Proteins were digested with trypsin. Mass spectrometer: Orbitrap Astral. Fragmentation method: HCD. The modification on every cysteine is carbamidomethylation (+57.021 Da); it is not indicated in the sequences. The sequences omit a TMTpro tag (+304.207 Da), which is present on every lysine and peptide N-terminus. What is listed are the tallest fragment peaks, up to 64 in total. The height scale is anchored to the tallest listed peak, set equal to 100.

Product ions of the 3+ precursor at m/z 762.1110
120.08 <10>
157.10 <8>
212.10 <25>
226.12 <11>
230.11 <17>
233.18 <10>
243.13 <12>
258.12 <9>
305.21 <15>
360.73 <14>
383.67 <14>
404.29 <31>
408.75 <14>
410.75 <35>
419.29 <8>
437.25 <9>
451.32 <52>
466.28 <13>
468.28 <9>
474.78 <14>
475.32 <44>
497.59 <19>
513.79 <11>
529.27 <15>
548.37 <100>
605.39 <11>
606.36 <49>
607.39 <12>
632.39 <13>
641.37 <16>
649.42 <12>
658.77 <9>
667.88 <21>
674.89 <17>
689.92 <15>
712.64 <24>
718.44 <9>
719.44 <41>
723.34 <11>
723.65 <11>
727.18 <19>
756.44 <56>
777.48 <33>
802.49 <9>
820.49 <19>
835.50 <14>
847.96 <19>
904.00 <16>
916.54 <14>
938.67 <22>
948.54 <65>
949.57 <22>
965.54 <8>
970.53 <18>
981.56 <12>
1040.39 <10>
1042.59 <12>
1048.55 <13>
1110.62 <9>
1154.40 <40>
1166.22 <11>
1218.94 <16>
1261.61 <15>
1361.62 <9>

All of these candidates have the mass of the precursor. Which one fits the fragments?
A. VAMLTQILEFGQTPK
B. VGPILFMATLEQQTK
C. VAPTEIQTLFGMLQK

A, VAMLTQILEFGQTPK. b and y ions matched in the spectrum: 12 for A, 2 for B and 3 for C.

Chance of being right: 0.99
Fragment matches:
120.08: imm. F
212.10: TQ-H2O internal
230.11: TQ internal
243.13: LE internal
305.21: whole tag
404.29: b1
408.75: y5-H2O²⁺
451.32: y1
475.32: b2
548.37: y2
606.36: b3
632.39: y3-NH3
649.42: y3
719.44: b4
756.44: precursor-NH3³⁺
777.48: y4
802.49: b5-H2O
820.49: b5
948.54: b6
981.56: y6
1110.62: y7